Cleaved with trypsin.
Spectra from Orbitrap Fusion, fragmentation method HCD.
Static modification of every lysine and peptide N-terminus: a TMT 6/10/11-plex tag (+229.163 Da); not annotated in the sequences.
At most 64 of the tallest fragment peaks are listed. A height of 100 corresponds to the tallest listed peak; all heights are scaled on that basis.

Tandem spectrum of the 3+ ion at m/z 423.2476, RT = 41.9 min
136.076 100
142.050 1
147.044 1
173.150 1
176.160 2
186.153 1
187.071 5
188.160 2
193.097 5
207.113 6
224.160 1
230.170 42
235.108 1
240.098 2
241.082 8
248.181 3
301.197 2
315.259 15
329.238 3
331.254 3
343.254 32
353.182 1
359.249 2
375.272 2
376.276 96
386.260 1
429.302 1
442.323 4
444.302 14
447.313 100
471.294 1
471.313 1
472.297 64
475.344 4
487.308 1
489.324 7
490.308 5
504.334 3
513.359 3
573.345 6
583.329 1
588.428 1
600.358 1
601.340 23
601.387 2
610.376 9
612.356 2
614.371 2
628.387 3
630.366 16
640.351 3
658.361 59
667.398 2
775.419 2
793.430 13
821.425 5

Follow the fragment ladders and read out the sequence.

The precursor at m/z 423.2476 with charge 3+ has a neutral mass of 1266.721 Da.

y series | from C-terminus | start H2O + H+ (19.018):
y1 376.276: +357.258 = K(+229.16)
y2 447.313: +71.037 = A
y3 610.376: +163.063 = Y
y4 667.398: +57.022 = G
Remainder from the last y ion to MH+: 600.33 = an unread stretch

b ladder (N-terminus first), start = proton (1.007):
b1 343.254: +342.247 = L/I with the terminal +229.16
b2 472.297: +129.043 = E
b3 601.340: +129.043 = E
b4 658.361: +57.021 = G
b5 821.425: +163.064 = Y
Step from the final b ion to the whole peptide (MH+ - H2O): 428.29 = a gap that could be A + K(+229.16)

For the matched peptide, LEEGYAK, the calculated mass is 1266.723 Da. Caveat: nothing in these steps tells L from I.

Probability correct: 0.99
Fragment ions: 136.076 imm. Y, 447.313 y2, 376.276 y1, 472.297 b2, 658.361 b4, 230.170 tag ion, 343.254 b1, 601.340 b3, 630.366 a4, 315.259 a1, 444.302 a2, 793.430 a5, 610.376 y3, 207.113 internal YA-CO, 573.345 a3, 821.425 b5, 187.071 internal EG, 640.351 b4-H2O, 359.249 y1-NH3, 667.398 y4, 583.329 b3-H2O, 224.160 y2++, 429.302 y2-H2O, 235.108 internal YA